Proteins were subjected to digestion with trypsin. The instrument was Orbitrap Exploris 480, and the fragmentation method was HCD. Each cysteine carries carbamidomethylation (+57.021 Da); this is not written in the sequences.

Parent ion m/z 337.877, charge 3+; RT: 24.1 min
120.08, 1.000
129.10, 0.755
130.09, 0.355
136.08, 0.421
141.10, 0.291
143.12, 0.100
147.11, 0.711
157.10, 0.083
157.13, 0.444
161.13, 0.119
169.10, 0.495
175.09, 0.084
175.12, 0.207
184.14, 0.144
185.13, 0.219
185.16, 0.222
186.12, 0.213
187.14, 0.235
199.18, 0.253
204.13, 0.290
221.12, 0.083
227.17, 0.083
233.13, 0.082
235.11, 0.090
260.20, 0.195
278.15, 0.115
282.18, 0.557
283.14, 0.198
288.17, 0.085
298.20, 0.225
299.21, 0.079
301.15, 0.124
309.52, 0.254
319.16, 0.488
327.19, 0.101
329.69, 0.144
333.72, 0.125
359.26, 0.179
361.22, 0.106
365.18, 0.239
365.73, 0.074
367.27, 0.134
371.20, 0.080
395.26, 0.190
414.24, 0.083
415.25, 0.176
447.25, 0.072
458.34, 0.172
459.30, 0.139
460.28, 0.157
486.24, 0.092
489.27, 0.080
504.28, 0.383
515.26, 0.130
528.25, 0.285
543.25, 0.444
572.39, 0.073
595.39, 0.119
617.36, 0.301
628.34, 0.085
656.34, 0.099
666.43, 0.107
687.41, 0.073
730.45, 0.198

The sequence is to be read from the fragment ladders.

With m/z 337.877 and charge 3+, the precursor has a neutral mass of 1010.609 Da.

The y ions, taken from the C-terminus, build up from water plus a proton (19.018):
y1 147.11: +128.09 = K
y2 204.13: +57.02 = G
y3 319.16: +115.03 = D
y4 447.25: +128.09 = K
y5 504.28: +57.03 = G
y6 617.36: +113.08 = L/I
y7 730.45: +113.09 = L/I
Intact peptide (MH+) less the final y ion: 281.17 = a gap that this step does not resolve

Reading the b ions from the N-terminus, with a proton (1.007) as the start:
b2 169.10: +168.09 = a gap that may be A + P (this step gives no order)
b3 282.18: +113.08 = L/I
b4 395.26: +113.08 = L/I

These steps get as far as <168.09>LLLGKDGK, leaving the gaps open. Any L could be I.

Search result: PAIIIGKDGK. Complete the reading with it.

Gap 168.09 -> PA (168.090)
Peptide mass: 1010.612 Da (calculated).

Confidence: 0.99
Ion assignments: 129.10: y1-18, 130.09: y1-17, 141.10: a2, 147.11: y1, 169.10: b2, 186.12: y2-18, 204.13: y2, 282.18: b3, 299.21: internal IGK, 301.15: y3-18, 319.16: y3, 365.73: y7^2+, 367.27: a4, 395.26: b4, 414.24: internal IGKD, 447.25: y4, 504.28: y5, 617.36: y6, 730.45: y7